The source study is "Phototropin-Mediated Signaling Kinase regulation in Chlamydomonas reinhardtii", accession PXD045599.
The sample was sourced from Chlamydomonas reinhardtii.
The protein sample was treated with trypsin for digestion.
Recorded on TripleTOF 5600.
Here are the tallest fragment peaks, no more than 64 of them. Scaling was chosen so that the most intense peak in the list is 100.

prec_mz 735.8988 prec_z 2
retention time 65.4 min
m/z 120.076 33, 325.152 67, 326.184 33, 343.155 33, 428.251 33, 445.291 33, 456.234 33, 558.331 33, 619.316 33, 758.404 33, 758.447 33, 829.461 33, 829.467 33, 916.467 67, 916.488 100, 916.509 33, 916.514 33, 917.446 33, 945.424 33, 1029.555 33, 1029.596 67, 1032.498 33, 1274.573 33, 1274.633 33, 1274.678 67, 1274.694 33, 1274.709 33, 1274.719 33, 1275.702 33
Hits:
* VPSSALSAEAQAALR - 90%
Formula: C62H107N19O22 | Precursor error: -0.5 ppm | Explained intensity: 26% | Observed mass: 1469.783 Da | Order not shown by the fragments: V1-P2, S3-A5, E9-A10, Q11-R15
Fragment annotation: 558.33: y5 | 758.40: y7 | 829.46: y8 | 916.49: y9 | 1029.56: y10 | 1274.68: y13